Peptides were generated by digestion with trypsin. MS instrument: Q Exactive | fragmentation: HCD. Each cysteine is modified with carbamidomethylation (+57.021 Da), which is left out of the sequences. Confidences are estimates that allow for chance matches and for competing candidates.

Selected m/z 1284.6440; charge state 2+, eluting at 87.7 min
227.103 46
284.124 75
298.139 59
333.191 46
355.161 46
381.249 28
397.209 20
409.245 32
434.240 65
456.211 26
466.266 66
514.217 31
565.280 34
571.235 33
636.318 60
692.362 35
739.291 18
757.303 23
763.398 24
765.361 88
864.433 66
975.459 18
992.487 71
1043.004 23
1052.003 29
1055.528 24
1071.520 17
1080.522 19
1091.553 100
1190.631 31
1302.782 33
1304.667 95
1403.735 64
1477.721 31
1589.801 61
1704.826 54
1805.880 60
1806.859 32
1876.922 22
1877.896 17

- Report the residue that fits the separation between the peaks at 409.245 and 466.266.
  The separation is 57.021, consistent with glycine (G) at residue mass 57.021.

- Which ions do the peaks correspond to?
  [(333.191, "y2 +WK"), (434.240, "y3 +T"), (565.280, "y4 +M"), (636.318, "y5 +A"), (765.361, "y6 +E"), (992.487, "y8 +QV"), (1091.553, "y9 +V"), (1190.631, "y10 +V"), (1304.667, "y11 +N"), (1403.735, "y12 +V"), (1589.801, "y14 +GE"), (1805.880, "y16 +TD"), (1876.922, "y17 +A"), (1052.003, "y19++ +PE"), (1080.522, "y20++ +G"), (409.245, "b4"), (466.266, "b5 +G"), (692.362, "b7 +PE"), (763.398, "b8 +A"), (1477.721, "b15"), (975.459, "y8-NH3"), (1043.004, "y19-H2O++"), (1071.520, "y20-H2O++"), (381.249, "a4"), (227.103, "internal PE"), (284.124, "internal GPE"), (298.139, "internal PEA"), (355.161, "internal GPEA"), (397.209, "internal LGPE"), (514.217, "internal PEATD"), (571.235, "internal PEATDG")]

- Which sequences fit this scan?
  [Gln->pyro-Glu]-QALLGPEATDGEVNVVQVEAMTWK
Chance of being right: 90%
Could also be: none

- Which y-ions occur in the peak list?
  y2, y3, y4, y5, y6, y8, y9, y10, y11, y12, y14, y16, y17, y19 and y20.